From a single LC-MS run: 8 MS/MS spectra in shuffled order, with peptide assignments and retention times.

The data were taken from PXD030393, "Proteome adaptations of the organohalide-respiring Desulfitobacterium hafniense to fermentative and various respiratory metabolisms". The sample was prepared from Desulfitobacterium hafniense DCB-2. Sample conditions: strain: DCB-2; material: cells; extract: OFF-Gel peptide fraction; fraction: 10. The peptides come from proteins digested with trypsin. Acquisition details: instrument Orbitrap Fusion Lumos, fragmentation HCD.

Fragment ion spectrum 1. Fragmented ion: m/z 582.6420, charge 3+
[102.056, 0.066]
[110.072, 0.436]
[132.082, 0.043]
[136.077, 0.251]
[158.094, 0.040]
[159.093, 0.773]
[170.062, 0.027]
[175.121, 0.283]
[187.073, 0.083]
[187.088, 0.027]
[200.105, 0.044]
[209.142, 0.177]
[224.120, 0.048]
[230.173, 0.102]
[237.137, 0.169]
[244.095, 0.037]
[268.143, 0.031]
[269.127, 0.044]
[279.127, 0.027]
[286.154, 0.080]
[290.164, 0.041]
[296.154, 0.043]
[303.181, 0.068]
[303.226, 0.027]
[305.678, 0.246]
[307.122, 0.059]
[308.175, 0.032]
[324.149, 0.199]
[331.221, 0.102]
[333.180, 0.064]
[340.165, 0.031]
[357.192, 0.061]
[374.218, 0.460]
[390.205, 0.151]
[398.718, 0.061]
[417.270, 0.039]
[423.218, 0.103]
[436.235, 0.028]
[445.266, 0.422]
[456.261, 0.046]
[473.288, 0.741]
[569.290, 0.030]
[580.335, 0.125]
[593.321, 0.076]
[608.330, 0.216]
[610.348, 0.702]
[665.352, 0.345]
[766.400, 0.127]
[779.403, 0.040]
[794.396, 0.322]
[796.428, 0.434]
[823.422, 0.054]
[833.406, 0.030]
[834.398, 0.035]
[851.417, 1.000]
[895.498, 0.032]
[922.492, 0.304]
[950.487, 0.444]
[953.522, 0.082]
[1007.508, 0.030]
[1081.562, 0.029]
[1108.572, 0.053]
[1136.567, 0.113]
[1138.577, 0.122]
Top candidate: [TMT6plex]-TNYGEGVWHVAQR
Confidence: 0.99
Peak labels:
[102.056, 0.066] [imm(E)]
[110.072, 0.436] [imm(H)]
[132.082, 0.043] [none]
[136.077, 0.251] [imm(Y)]
[158.094, 0.040] [y1-NH3]
[159.093, 0.773] [imm(W)]
[170.062, 0.027] [none]
[175.121, 0.283] [y1]
[187.073, 0.083] [internal GE]
[187.088, 0.027] [none]
[200.105, 0.044] [internal AQ]
[209.142, 0.177] [internal HV-CO]
[224.120, 0.048] [none]
[230.173, 0.102] [cleaved tag]
[237.137, 0.169] [internal HV]
[244.095, 0.037] [internal GEG]
[268.143, 0.031] [none]
[269.127, 0.044] [none]
[279.127, 0.027] [none]
[286.154, 0.080] [y2-NH3]
[290.164, 0.041] [none]
[296.154, 0.043] [internal WH-CO]
[303.181, 0.068] [y2]
[303.226, 0.027] [a1]
[305.678, 0.246] [y5^2]
[307.122, 0.059] [none]
[308.175, 0.032] [internal HVA]
[324.149, 0.199] [internal WH]
[331.221, 0.102] [b1]
[333.180, 0.064] [none]
[340.165, 0.031] [none]
[357.192, 0.061] [y3-NH3]
[374.218, 0.460] [y3]
[390.205, 0.151] [y6-NH3^2]
[398.718, 0.061] [y6^2]
[417.270, 0.039] [a2]
[423.218, 0.103] [internal VWH]
[436.235, 0.028] [internal HVAQ]
[445.266, 0.422] [b2]
[456.261, 0.046] [y4-NH3]
[473.288, 0.741] [y4]
[569.290, 0.030] [none]
[580.335, 0.125] [a3]
[593.321, 0.076] [y5-NH3]
[608.330, 0.216] [b3]
[610.348, 0.702] [y5]
[665.352, 0.345] [b4]
[766.400, 0.127] [a5]
[779.403, 0.040] [y6-NH3]
[794.396, 0.322] [b5]
[796.428, 0.434] [y6]
[823.422, 0.054] [a6]
[833.406, 0.030] [b6-H2O]
[834.398, 0.035] [b6-NH3]
[851.417, 1.000] [b6]
[895.498, 0.032] [y7]
[922.492, 0.304] [a7]
[950.487, 0.444] [b7]
[953.522, 0.082] [none]
[1007.508, 0.030] [none]
[1081.562, 0.029] [y9]
[1108.572, 0.053] [a8]
[1136.567, 0.113] [b8]
[1138.577, 0.122] [y10]
Recorded at 71.5 min

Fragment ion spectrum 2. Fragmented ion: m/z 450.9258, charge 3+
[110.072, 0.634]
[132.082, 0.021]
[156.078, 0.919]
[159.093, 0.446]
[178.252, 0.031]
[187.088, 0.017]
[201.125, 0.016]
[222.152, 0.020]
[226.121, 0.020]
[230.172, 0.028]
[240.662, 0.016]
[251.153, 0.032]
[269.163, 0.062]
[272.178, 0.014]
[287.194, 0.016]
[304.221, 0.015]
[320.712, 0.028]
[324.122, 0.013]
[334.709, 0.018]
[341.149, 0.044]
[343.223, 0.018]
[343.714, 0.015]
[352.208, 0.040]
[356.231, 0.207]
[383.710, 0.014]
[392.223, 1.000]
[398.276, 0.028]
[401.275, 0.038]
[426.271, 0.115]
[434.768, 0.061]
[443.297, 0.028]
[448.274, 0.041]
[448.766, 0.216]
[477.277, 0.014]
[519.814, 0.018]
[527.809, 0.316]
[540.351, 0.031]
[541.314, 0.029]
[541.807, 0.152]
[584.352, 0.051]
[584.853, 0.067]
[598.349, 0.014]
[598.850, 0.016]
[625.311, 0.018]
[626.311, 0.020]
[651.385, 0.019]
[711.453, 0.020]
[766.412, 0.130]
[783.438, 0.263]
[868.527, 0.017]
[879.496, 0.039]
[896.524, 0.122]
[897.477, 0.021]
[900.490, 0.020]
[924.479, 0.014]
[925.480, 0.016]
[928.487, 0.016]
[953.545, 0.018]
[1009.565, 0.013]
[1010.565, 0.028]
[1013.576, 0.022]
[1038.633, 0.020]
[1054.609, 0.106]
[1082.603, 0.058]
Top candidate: [TMT6plex]-GRPQDLWLH
Confidence: 0.99
Peak labels:
[110.072, 0.634] [imm(H)]
[132.082, 0.021] [none]
[156.078, 0.919] [y1]
[159.093, 0.446] [imm(W)]
[178.252, 0.031] [none]
[187.088, 0.017] [none]
[201.125, 0.016] [none]
[222.152, 0.020] [b2^2]
[226.121, 0.020] [internal PQ]
[230.172, 0.028] [cleaved tag]
[240.662, 0.016] [none]
[251.153, 0.032] [y2-H2O]
[269.163, 0.062] [y2]
[272.178, 0.014] [none]
[287.194, 0.016] [b1]
[304.221, 0.015] [none]
[320.712, 0.028] [none]
[324.122, 0.013] [none]
[334.709, 0.018] [b4^2]
[341.149, 0.044] [internal PQD]
[343.223, 0.018] [none]
[343.714, 0.015] [none]
[352.208, 0.040] [none]
[356.231, 0.207] [none]
[383.710, 0.014] [b5-NH3^2]
[392.223, 1.000] [b5^2]
[398.276, 0.028] [none]
[401.275, 0.038] [none]
[426.271, 0.115] [b2-NH3]
[434.768, 0.061] [none]
[443.297, 0.028] [b2]
[448.274, 0.041] [none]
[448.766, 0.216] [b6^2]
[477.277, 0.014] [none]
[519.814, 0.018] [none]
[527.809, 0.316] [none]
[540.351, 0.031] [b3]
[541.314, 0.029] [none]
[541.807, 0.152] [b7^2]
[584.352, 0.051] [none]
[584.853, 0.067] [none]
[598.349, 0.014] [b8^2]
[598.850, 0.016] [b8^2 iso1]
[625.311, 0.018] [none]
[626.311, 0.020] [none]
[651.385, 0.019] [b4-NH3]
[711.453, 0.020] [none]
[766.412, 0.130] [b5-NH3]
[783.438, 0.263] [b5]
[868.527, 0.017] [a6]
[879.496, 0.039] [b6-NH3]
[896.524, 0.122] [b6]
[897.477, 0.021] [none]
[900.490, 0.020] [none]
[924.479, 0.014] [none]
[925.480, 0.016] [none]
[928.487, 0.016] [none]
[953.545, 0.018] [none]
[1009.565, 0.013] [none]
[1010.565, 0.028] [none]
[1013.576, 0.022] [none]
[1038.633, 0.020] [none]
[1054.609, 0.106] [a7]
[1082.603, 0.058] [b7]
Recorded at 75.8 min

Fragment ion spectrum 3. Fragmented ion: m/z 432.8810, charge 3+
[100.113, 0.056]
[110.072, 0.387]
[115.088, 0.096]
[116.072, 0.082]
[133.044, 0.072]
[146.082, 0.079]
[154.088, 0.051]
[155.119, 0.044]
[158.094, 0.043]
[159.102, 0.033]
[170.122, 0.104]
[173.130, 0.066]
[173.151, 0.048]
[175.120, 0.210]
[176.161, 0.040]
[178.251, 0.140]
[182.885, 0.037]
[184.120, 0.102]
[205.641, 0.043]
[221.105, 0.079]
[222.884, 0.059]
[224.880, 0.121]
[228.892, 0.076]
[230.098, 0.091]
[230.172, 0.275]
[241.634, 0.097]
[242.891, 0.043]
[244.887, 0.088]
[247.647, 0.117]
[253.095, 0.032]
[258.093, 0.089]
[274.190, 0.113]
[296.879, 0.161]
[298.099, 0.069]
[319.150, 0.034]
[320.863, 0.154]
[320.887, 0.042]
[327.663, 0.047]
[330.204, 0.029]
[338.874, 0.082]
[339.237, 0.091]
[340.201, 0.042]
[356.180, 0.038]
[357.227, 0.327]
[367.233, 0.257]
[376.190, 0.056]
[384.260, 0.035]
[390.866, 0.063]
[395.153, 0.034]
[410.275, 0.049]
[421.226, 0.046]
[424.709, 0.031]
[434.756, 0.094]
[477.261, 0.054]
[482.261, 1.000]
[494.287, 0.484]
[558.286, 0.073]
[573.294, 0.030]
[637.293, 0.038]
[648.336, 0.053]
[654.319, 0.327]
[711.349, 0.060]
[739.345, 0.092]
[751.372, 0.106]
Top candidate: [TMT6plex]-HDPC[Carbamidomethyl]HM[Oxidation]VR
Confidence: 0.98
Peak labels:
[100.113, 0.056] [none]
[110.072, 0.387] [imm(H)]
[115.088, 0.096] [none]
[116.072, 0.082] [none]
[133.044, 0.072] [imm(C(cam))]
[146.082, 0.079] [none]
[154.088, 0.051] [none]
[155.119, 0.044] [none]
[158.094, 0.043] [y1-NH3]
[159.102, 0.033] [none]
[170.122, 0.104] [none]
[173.130, 0.066] [none]
[173.151, 0.048] [none]
[175.120, 0.210] [y1]
[176.161, 0.040] [none]
[178.251, 0.140] [none]
[182.885, 0.037] [none]
[184.120, 0.102] [b1^2]
[205.641, 0.043] [none]
[221.105, 0.079] [none]
[222.884, 0.059] [none]
[224.880, 0.121] [none]
[228.892, 0.076] [none]
[230.098, 0.091] [none]
[230.172, 0.275] [cleaved tag]
[241.634, 0.097] [b2^2]
[242.891, 0.043] [none]
[244.887, 0.088] [none]
[247.647, 0.117] [none]
[253.095, 0.032] [none]
[258.093, 0.089] [none]
[274.190, 0.113] [y2]
[296.879, 0.161] [none]
[298.099, 0.069] [none]
[319.150, 0.034] [none]
[320.863, 0.154] [none]
[320.887, 0.042] [none]
[327.663, 0.047] [none]
[330.204, 0.029] [none]
[338.874, 0.082] [none]
[339.237, 0.091] [a1]
[340.201, 0.042] [none]
[356.180, 0.038] [none]
[357.227, 0.327] [y3-CH4SO]
[367.233, 0.257] [b1]
[376.190, 0.056] [none]
[384.260, 0.035] [none]
[390.866, 0.063] [none]
[395.153, 0.034] [internal PC[Carbamidomethyl]H]
[410.275, 0.049] [none]
[421.226, 0.046] [y3]
[424.709, 0.031] [none]
[434.756, 0.094] [none]
[477.261, 0.054] [none]
[482.261, 1.000] [b2]
[494.287, 0.484] [y4-CH4SO]
[558.286, 0.073] [y4]
[573.294, 0.030] [none]
[637.293, 0.038] [none]
[648.336, 0.053] [none]
[654.319, 0.327] [y5-CH4SO]
[711.349, 0.060] [a4]
[739.345, 0.092] [b4]
[751.372, 0.106] [y6-CH4SO]
Recorded at 32.4 min

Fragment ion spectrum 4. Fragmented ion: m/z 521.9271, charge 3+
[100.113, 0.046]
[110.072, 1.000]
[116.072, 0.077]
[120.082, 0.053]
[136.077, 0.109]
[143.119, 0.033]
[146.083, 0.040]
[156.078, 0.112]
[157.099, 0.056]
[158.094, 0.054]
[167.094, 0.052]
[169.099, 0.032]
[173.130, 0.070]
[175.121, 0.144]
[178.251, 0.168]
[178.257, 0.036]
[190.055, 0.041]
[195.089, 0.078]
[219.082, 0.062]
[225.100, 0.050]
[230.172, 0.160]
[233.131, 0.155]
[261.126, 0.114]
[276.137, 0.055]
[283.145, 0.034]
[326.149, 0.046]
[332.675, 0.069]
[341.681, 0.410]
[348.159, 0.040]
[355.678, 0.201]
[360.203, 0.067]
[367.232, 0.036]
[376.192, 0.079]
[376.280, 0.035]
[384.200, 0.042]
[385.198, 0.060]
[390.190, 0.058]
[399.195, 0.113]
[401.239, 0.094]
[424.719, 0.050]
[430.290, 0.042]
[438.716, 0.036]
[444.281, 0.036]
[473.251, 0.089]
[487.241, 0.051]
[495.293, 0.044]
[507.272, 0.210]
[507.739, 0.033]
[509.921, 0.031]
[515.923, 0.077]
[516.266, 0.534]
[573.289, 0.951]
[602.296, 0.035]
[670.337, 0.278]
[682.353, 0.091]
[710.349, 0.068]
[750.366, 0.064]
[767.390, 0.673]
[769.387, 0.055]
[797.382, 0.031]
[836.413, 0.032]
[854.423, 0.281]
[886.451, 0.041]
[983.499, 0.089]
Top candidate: [TMT6plex]-GNN[Deamidated]GHSPYFQGR
Confidence: 0.98
Peak labels:
[100.113, 0.046] [none]
[110.072, 1.000] [imm(H)]
[116.072, 0.077] [none]
[120.082, 0.053] [imm(F)]
[136.077, 0.109] [imm(Y)]
[143.119, 0.033] [none]
[146.083, 0.040] [none]
[156.078, 0.112] [none]
[157.099, 0.056] [none]
[158.094, 0.054] [y1-NH3]
[167.094, 0.052] [internal GH-CO]
[169.099, 0.032] [none]
[173.130, 0.070] [none]
[175.121, 0.144] [y1]
[178.251, 0.168] [none]
[178.257, 0.036] [none]
[190.055, 0.041] [none]
[195.089, 0.078] [internal GH]
[219.082, 0.062] [none]
[225.100, 0.050] [internal HS]
[230.172, 0.160] [cleaved tag]
[233.131, 0.155] [internal PY-CO]
[261.126, 0.114] [internal PY]
[276.137, 0.055] [internal FQ]
[283.145, 0.034] [none]
[326.149, 0.046] [none]
[332.675, 0.069] [none]
[341.681, 0.410] [none]
[348.159, 0.040] [internal SPY]
[355.678, 0.201] [b5^2]
[360.203, 0.067] [y3]
[367.232, 0.036] [none]
[376.192, 0.079] [none]
[376.280, 0.035] [none]
[384.200, 0.042] [y6^2]
[385.198, 0.060] [none]
[390.190, 0.058] [b6-H2O^2]
[399.195, 0.113] [b6^2]
[401.239, 0.094] [b2]
[424.719, 0.050] [none]
[430.290, 0.042] [none]
[438.716, 0.036] [b7-H2O^2]
[444.281, 0.036] [none]
[473.251, 0.089] [none]
[487.241, 0.051] [y8-H2O^2]
[495.293, 0.044] [none]
[507.272, 0.210] [y4]
[507.739, 0.033] [none]
[509.921, 0.031] [none]
[515.923, 0.077] [p-H2O^3]
[516.266, 0.534] [b3]
[573.289, 0.951] [b4]
[602.296, 0.035] [none]
[670.337, 0.278] [y5]
[682.353, 0.091] [a5]
[710.349, 0.068] [b5]
[750.366, 0.064] [y6-NH3]
[767.390, 0.673] [y6]
[769.387, 0.055] [a6]
[797.382, 0.031] [b6]
[836.413, 0.032] [y7-H2O]
[854.423, 0.281] [y7]
[886.451, 0.041] [none]
[983.499, 0.089] [none]
Recorded at 52.2 min

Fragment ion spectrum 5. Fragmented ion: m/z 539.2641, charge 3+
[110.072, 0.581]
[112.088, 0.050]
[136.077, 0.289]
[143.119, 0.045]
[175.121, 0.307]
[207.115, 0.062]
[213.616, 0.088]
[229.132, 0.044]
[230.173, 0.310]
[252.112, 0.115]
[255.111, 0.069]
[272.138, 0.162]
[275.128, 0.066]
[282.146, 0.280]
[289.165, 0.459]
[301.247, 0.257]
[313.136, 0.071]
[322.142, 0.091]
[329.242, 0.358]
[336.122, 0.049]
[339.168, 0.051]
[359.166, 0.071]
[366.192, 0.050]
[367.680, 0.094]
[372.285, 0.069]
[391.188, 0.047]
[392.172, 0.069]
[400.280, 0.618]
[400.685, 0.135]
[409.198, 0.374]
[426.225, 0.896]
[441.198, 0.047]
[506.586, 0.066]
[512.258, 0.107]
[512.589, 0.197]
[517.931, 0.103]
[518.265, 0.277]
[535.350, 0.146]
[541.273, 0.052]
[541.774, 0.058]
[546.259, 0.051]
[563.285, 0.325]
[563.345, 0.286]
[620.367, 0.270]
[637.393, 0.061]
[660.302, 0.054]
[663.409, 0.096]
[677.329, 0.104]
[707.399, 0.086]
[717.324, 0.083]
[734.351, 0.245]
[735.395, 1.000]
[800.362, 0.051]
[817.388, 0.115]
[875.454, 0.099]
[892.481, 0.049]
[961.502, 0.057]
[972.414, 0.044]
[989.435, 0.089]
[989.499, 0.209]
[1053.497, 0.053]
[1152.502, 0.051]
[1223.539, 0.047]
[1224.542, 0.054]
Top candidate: [TMT6plex]-VAYGDM[Oxidation]GNHHNR
Confidence: 0.99
Peak labels:
[110.072, 0.581] [imm(H)]
[112.088, 0.050] [imm(R-NH3)]
[136.077, 0.289] [imm(Y)]
[143.119, 0.045] [none]
[175.121, 0.307] [y1]
[207.115, 0.062] [none]
[213.616, 0.088] [y3^2]
[229.132, 0.044] [none]
[230.173, 0.310] [cleaved tag]
[252.112, 0.115] [internal NH]
[255.111, 0.069] [none]
[272.138, 0.162] [y2-NH3]
[275.128, 0.066] [internal HH]
[282.146, 0.280] [y4^2]
[289.165, 0.459] [y2]
[301.247, 0.257] [a1]
[313.136, 0.071] [none]
[322.142, 0.091] [none]
[329.242, 0.358] [b1]
[336.122, 0.049] [internal YGD]
[339.168, 0.051] [y5^2]
[359.166, 0.071] [y6-NH3^2]
[366.192, 0.050] [none]
[367.680, 0.094] [y6^2]
[372.285, 0.069] [a2]
[391.188, 0.047] [none]
[392.172, 0.069] [none]
[400.280, 0.618] [b2]
[400.685, 0.135] [none]
[409.198, 0.374] [y3-NH3]
[426.225, 0.896] [y3]
[441.198, 0.047] [y7^2]
[506.586, 0.066] [none]
[512.258, 0.107] [none]
[512.589, 0.197] [none]
[517.931, 0.103] [p-CH4SO^3]
[518.265, 0.277] [none]
[535.350, 0.146] [a3]
[541.273, 0.052] [none]
[541.774, 0.058] [none]
[546.259, 0.051] [y4-NH3]
[563.285, 0.325] [y4]
[563.345, 0.286] [b3]
[620.367, 0.270] [b4]
[637.393, 0.061] [none]
[660.302, 0.054] [y5-NH3]
[663.409, 0.096] [none]
[677.329, 0.104] [y5]
[707.399, 0.086] [a5]
[717.324, 0.083] [y6-NH3]
[734.351, 0.245] [y6]
[735.395, 1.000] [b5]
[800.362, 0.051] [none]
[817.388, 0.115] [y7-CH4SO]
[875.454, 0.099] [b7-CH4SO]
[892.481, 0.049] [none]
[961.502, 0.057] [none]
[972.414, 0.044] [none]
[989.435, 0.089] [y9-CH4SO]
[989.499, 0.209] [b8-CH4SO]
[1053.497, 0.053] [b8]
[1152.502, 0.051] [y10-CH4SO]
[1223.539, 0.047] [y11-CH4SO]
[1224.542, 0.054] [y11-CH4SO iso1]
Recorded at 39.5 min

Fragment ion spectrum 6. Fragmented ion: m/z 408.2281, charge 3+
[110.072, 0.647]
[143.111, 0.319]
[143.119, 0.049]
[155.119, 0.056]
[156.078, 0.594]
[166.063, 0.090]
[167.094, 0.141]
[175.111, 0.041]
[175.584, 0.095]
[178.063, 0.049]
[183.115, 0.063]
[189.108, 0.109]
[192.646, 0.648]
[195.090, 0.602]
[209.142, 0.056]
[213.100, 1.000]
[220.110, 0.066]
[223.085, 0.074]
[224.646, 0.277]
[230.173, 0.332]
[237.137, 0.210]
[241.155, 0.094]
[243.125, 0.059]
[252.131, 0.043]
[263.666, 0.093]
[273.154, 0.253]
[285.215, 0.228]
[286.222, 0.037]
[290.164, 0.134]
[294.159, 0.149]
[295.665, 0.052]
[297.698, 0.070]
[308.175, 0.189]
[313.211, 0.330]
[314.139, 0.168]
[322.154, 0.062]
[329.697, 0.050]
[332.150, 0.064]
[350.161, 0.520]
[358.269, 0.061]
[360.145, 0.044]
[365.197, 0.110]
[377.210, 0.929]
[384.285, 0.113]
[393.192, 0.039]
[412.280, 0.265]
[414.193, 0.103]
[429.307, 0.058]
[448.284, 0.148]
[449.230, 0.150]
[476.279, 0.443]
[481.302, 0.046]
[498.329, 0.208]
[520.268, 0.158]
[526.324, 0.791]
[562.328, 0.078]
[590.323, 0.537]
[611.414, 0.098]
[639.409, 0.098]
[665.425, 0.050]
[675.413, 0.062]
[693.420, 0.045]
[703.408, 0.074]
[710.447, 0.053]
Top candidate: [TMT6plex]-M[Oxidation]VNIAVHGH
Confidence: 0.99
Peak labels:
[110.072, 0.647] [imm(H)]
[143.111, 0.319] [none]
[143.119, 0.049] [none]
[155.119, 0.056] [none]
[156.078, 0.594] [y1]
[166.063, 0.090] [none]
[167.094, 0.141] [none]
[175.111, 0.041] [none]
[175.584, 0.095] [y3^2]
[178.063, 0.049] [none]
[183.115, 0.063] [none]
[189.108, 0.109] [none]
[192.646, 0.648] [none]
[195.090, 0.602] [y2-H2O]
[209.142, 0.056] [internal VH-CO]
[213.100, 1.000] [y2]
[220.110, 0.066] [none]
[223.085, 0.074] [none]
[224.646, 0.277] [none]
[230.173, 0.332] [cleaved tag]
[237.137, 0.210] [internal VH]
[241.155, 0.094] [none]
[243.125, 0.059] [none]
[252.131, 0.043] [none]
[263.666, 0.093] [none]
[273.154, 0.253] [none]
[285.215, 0.228] [none]
[286.222, 0.037] [none]
[290.164, 0.134] [none]
[294.159, 0.149] [internal VHG]
[295.665, 0.052] [none]
[297.698, 0.070] [none]
[308.175, 0.189] [internal AVH]
[313.211, 0.330] [none]
[314.139, 0.168] [none]
[322.154, 0.062] [none]
[329.697, 0.050] [none]
[332.150, 0.064] [y3-H2O]
[350.161, 0.520] [y3]
[358.269, 0.061] [none]
[360.145, 0.044] [none]
[365.197, 0.110] [internal AVHG]
[377.210, 0.929] [b1]
[384.285, 0.113] [none]
[393.192, 0.039] [none]
[412.280, 0.265] [b2-CH4SO]
[414.193, 0.103] [none]
[429.307, 0.058] [none]
[448.284, 0.148] [a2]
[449.230, 0.150] [y4]
[476.279, 0.443] [b2]
[481.302, 0.046] [none]
[498.329, 0.208] [none]
[520.268, 0.158] [y5]
[526.324, 0.791] [b3-CH4SO]
[562.328, 0.078] [a3]
[590.323, 0.537] [b3]
[611.414, 0.098] [none]
[639.409, 0.098] [b4-CH4SO]
[665.425, 0.050] [none]
[675.413, 0.062] [a4]
[693.420, 0.045] [none]
[703.408, 0.074] [b4]
[710.447, 0.053] [b5-CH4SO]
Recorded at 57.5 min

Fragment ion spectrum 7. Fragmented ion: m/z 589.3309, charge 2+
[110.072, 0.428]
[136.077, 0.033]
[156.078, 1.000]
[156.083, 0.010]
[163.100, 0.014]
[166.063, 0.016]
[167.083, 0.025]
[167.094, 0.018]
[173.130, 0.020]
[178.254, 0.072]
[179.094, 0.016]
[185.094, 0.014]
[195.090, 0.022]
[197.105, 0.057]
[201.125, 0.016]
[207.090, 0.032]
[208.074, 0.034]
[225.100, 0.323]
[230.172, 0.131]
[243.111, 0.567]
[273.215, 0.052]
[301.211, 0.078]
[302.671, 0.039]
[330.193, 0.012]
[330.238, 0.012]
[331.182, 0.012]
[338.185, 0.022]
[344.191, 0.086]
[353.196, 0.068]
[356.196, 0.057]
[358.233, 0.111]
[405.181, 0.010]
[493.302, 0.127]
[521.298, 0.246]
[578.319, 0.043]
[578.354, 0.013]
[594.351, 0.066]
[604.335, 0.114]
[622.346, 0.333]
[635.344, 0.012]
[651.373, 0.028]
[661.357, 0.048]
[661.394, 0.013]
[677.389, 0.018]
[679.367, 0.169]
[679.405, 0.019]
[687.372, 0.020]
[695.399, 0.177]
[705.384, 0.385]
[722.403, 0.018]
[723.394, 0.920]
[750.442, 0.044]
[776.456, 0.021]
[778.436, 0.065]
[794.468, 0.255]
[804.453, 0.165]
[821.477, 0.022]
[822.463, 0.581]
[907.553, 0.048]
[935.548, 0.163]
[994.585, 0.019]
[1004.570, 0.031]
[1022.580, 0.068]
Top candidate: [TMT6plex]-AGYTTVISH
Confidence: 0.99
Peak labels:
[110.072, 0.428] [imm(H)]
[136.077, 0.033] [imm(Y)]
[156.078, 1.000] [y1]
[156.083, 0.010] [none]
[163.100, 0.014] [none]
[166.063, 0.016] [none]
[167.083, 0.025] [none]
[167.094, 0.018] [none]
[173.130, 0.020] [internal TV-CO]
[178.254, 0.072] [none]
[179.094, 0.016] [none]
[185.094, 0.014] [none]
[195.090, 0.022] [none]
[197.105, 0.057] [none]
[201.125, 0.016] [internal TV]
[207.090, 0.032] [none]
[208.074, 0.034] [none]
[225.100, 0.323] [y2-H2O]
[230.172, 0.131] [cleaved tag]
[243.111, 0.567] [y2]
[273.215, 0.052] [a1]
[301.211, 0.078] [b1]
[302.671, 0.039] [none]
[330.193, 0.012] [none]
[330.238, 0.012] [a2]
[331.182, 0.012] [none]
[338.185, 0.022] [y3-H2O]
[344.191, 0.086] [none]
[353.196, 0.068] [none]
[356.196, 0.057] [y3]
[358.233, 0.111] [b2]
[405.181, 0.010] [none]
[493.302, 0.127] [a3]
[521.298, 0.246] [b3]
[578.319, 0.043] [none]
[578.354, 0.013] [none]
[594.351, 0.066] [a4]
[604.335, 0.114] [b4-H2O]
[622.346, 0.333] [b4]
[635.344, 0.012] [none]
[651.373, 0.028] [none]
[661.357, 0.048] [none]
[661.394, 0.013] [none]
[677.389, 0.018] [none]
[679.367, 0.169] [none]
[679.405, 0.019] [none]
[687.372, 0.020] [none]
[695.399, 0.177] [a5]
[705.384, 0.385] [b5-H2O]
[722.403, 0.018] [none]
[723.394, 0.920] [b5]
[750.442, 0.044] [none]
[776.456, 0.021] [none]
[778.436, 0.065] [none]
[794.468, 0.255] [a6]
[804.453, 0.165] [b6-H2O]
[821.477, 0.022] [none]
[822.463, 0.581] [b6]
[907.553, 0.048] [a7]
[935.548, 0.163] [b7]
[994.585, 0.019] [a8]
[1004.570, 0.031] [b8-H2O]
[1022.580, 0.068] [b8]
Recorded at 67.3 min

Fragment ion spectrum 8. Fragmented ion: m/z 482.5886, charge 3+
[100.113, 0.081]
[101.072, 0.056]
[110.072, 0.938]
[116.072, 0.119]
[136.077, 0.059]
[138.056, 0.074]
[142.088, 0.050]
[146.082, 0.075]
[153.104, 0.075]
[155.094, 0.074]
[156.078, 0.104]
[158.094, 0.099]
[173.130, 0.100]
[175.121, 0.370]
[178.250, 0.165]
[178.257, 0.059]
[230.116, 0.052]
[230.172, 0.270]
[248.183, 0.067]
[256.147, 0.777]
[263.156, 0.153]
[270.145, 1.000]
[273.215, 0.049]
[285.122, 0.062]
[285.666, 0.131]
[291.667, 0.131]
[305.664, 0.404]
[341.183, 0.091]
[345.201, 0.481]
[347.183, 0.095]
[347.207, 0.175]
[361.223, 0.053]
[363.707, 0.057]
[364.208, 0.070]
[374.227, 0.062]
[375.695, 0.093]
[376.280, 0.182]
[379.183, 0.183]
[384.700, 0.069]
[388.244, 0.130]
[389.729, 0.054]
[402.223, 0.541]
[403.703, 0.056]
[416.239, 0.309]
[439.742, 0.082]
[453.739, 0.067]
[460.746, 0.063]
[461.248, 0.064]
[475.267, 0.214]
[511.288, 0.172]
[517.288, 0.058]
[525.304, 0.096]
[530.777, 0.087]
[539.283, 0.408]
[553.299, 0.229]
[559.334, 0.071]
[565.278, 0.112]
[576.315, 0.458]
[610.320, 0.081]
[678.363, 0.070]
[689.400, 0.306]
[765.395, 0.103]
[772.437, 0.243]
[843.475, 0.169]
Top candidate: [TMT6plex]-DAHQSLW[Dioxidation]ATR
Confidence: 0.90
Peak labels:
[100.113, 0.081] [none]
[101.072, 0.056] [imm(Q)]
[110.072, 0.938] [imm(H)]
[116.072, 0.119] [none]
[136.077, 0.059] [none]
[138.056, 0.074] [none]
[142.088, 0.050] [none]
[146.082, 0.075] [none]
[153.104, 0.075] [none]
[155.094, 0.074] [none]
[156.078, 0.104] [none]
[158.094, 0.099] [y1-NH3]
[173.130, 0.100] [none]
[175.121, 0.370] [y1]
[178.250, 0.165] [none]
[178.257, 0.059] [none]
[230.116, 0.052] [none]
[230.172, 0.270] [cleaved tag]
[248.183, 0.067] [none]
[256.147, 0.777] [none]
[263.156, 0.153] [none]
[270.145, 1.000] [none]
[273.215, 0.049] [none]
[285.122, 0.062] [none]
[285.666, 0.131] [none]
[291.667, 0.131] [none]
[305.664, 0.404] [none]
[341.183, 0.091] [b4^2]
[345.201, 0.481] [b1]
[347.183, 0.095] [none]
[347.207, 0.175] [y3]
[361.223, 0.053] [none]
[363.707, 0.057] [none]
[364.208, 0.070] [none]
[374.227, 0.062] [none]
[375.695, 0.093] [b5-H2O^2]
[376.280, 0.182] [none]
[379.183, 0.183] [none]
[384.700, 0.069] [b5^2]
[388.244, 0.130] [a2]
[389.729, 0.054] [none]
[402.223, 0.541] [none]
[403.703, 0.056] [none]
[416.239, 0.309] [b2]
[439.742, 0.082] [none]
[453.739, 0.067] [none]
[460.746, 0.063] [none]
[461.248, 0.064] [none]
[475.267, 0.214] [none]
[511.288, 0.172] [none]
[517.288, 0.058] [none]
[525.304, 0.096] [a3]
[530.777, 0.087] [none]
[539.283, 0.408] [none]
[553.299, 0.229] [b3]
[559.334, 0.071] [none]
[565.278, 0.112] [y4]
[576.315, 0.458] [none]
[610.320, 0.081] [none]
[678.363, 0.070] [y5]
[689.400, 0.306] [none]
[765.395, 0.103] [y6]
[772.437, 0.243] [none]
[843.475, 0.169] [none]
Recorded at 50.8 min